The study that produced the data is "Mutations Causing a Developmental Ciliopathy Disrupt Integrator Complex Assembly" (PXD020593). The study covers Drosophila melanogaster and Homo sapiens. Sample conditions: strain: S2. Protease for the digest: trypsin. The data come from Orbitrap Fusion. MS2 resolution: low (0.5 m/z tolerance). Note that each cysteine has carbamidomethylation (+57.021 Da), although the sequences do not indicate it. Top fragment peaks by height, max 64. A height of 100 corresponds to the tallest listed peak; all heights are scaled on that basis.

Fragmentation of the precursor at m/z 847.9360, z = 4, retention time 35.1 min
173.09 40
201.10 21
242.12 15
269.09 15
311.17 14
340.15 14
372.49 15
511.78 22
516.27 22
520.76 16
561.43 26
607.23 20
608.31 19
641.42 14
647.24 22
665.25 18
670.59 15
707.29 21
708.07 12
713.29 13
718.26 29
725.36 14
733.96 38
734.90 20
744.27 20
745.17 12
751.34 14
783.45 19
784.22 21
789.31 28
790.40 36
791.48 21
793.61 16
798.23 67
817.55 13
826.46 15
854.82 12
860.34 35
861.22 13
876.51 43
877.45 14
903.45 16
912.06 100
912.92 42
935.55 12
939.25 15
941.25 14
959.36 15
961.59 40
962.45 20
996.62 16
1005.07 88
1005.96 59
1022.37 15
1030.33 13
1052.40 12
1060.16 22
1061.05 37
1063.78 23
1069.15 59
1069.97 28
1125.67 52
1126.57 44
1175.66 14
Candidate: TVGPNVNEQTVLQSVATALHMLNAGVHGQSSTK [0.99]
Mods: none | Formula: C143H238N44O49S | Calculated mass: 3387.7205 Da | Precursor mass error: -1.7 ppm | Backbone bonds with an ion: 12 of 32 | Taxon: Drosophila melanogaster | Observed mass: 3387.715 Da | Order taken from the database: T1-V2, G3-E8, Q9-V11, T17-A18, H20-V26, G28-K33
Identified fragments:
ion	m/z
y18++	912.06
y20++	1005.07
y21++	1069.15
y22++	1125.67
y17++	876.51
y19++	961.59
a2+	173.09
y14++	733.96
y15++	790.40
y25+++	860.34
y31+++	1063.78
b2+	201.10
y7+	744.27
y6+	607.23
b7-NH3+ or y13++	665.25
y20+++	670.59
y21+++	713.29
y7+ isotope	745.17